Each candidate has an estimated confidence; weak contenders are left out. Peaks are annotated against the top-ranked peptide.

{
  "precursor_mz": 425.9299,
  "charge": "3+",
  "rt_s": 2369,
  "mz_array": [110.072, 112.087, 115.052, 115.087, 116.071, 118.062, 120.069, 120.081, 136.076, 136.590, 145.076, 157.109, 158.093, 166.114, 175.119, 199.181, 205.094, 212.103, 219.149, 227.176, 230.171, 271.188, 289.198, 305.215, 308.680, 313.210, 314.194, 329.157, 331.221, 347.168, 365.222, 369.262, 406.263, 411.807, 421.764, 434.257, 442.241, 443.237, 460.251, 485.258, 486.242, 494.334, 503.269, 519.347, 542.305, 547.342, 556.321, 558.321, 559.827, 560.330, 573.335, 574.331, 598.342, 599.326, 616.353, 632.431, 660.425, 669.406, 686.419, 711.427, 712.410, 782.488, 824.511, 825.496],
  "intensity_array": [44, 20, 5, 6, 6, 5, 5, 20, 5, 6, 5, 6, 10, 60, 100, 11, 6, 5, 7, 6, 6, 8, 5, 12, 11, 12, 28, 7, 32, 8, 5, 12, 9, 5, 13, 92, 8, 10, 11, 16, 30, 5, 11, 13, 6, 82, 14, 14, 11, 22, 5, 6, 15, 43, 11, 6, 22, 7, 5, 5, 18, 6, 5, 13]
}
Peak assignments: 175.119 [y1+], 331.221 [y2+], 166.114 [y2++], 434.257 [b1+], 547.342 [b2+], 660.425 [b3+], 157.109 [y1-H2O+], 158.093 [y1-NH3+], 313.210 [y2-H2O+], 314.194 [y2-NH3+], 406.263 [a1+], 519.347 [a2+], 632.431 [a3+], 199.181 [int IL-CO], 227.176 [int IL], 112.087 [immonium R-NH3], 305.215 [cleaved tag]
Peptide matches: {"[+304.2071]-EILERRR": 0.45, "[+304.2071]-EIIERRR": 0.45}
I/L variants: identical fragment masses.
Neutral mass: 1274.768 Da

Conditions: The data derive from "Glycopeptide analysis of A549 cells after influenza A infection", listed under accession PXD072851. The sample: organism: Homo sapiens; influenza A virus; strain: A549; material: cells; fraction: F13. The digesting enzyme was trypsin. Dissociation method: HCD.